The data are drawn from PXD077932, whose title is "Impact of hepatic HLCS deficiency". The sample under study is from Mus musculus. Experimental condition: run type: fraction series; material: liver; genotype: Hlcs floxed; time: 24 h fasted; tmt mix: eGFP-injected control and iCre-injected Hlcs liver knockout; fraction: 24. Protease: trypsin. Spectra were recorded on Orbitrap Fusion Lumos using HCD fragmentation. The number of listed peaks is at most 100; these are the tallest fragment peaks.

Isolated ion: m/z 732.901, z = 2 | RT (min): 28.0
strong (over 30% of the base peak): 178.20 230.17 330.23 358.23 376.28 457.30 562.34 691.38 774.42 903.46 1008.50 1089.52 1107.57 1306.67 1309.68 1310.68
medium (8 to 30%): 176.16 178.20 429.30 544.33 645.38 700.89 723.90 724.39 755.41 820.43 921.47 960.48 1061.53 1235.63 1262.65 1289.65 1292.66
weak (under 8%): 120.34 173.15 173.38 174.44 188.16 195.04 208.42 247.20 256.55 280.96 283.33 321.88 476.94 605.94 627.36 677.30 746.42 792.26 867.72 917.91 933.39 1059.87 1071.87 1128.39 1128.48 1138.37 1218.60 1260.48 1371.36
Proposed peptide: [+229.1629]-QVSTEEGEK[+229.1629]
Confidence in the match: 0.99
Close rivals: n/a
Molecular formula: C56[13C]8H107N13[15N]2O23; Bond coverage: 8 of 8; From protein: Ras-related and estrogen-regulated growth inhibitor (Rerg, Q8R367); Location: 127-135
Ions assigned: 376.28 [y1] | 562.34 [y3] | 691.38 [y4] | 820.43 [y5] | 921.47 [y6] | 1008.50 [y7] | 1107.57 [y8] | 358.23 [b1] | 457.30 [b2] | 544.33 [b3] | 645.38 [b4] | 774.42 [b5] | 903.46 [b6] | 960.48 [b7] | 1089.52 [b8] | 627.36 [b4-18] | 330.23 [a1] | 429.30 [a2] | 746.42 [a5] | 1061.53 [a8] | 723.90 [precursor-18^2] | 724.39 [precursor-17^2] | 230.17 [intact tag]